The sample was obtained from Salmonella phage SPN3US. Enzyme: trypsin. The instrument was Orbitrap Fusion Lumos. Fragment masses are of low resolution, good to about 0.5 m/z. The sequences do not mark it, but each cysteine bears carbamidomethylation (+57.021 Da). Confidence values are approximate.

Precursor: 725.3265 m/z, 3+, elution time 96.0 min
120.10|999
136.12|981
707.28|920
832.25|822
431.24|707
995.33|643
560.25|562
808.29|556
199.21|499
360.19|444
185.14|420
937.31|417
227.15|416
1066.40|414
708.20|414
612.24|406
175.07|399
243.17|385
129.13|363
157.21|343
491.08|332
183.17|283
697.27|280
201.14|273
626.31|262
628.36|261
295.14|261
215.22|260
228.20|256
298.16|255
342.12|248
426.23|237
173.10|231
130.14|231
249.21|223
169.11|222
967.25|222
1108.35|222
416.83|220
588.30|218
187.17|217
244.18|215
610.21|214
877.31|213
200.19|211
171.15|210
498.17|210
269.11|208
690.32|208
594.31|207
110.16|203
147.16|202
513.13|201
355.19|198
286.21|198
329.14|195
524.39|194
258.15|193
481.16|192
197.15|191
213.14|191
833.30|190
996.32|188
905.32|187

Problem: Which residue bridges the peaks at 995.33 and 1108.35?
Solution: Observed difference: 113.02. Matching residue: leucine or isoleucine (L/I). Residue mass: 113.08.

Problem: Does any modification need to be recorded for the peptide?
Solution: No.

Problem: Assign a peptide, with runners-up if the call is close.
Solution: {"HMLMDFGYLEETFEAGQR": "99%"}

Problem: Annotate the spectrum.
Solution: 120.10 Imm-F, 136.12 Imm-Y, 175.07 y1+, 269.11 b2+, 342.12 y3-H2O+, 360.19 y3+, 416.83 b7++, 431.24 y4+, 498.17 b8++, 513.13 b4+, 560.25 y5+, 610.21 b5-H2O+ or b10-H2O++, 707.28 y6+, 708.20 y6+ isotope, 808.29 y7+, 832.25 b7+, 833.30 b7+ isotope, 937.31 y8+, 995.33 b8+, 996.32 b8+ isotope, 1066.40 y9+, 1108.35 b9+

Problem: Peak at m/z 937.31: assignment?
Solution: The annotation at m/z 937.31 is y8+, which stands for the last 8 residues (ETFEAGQR), charge 1+.

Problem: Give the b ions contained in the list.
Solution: b2, b4, b7, b8 and b9.

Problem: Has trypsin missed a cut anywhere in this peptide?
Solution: No missed cleavages.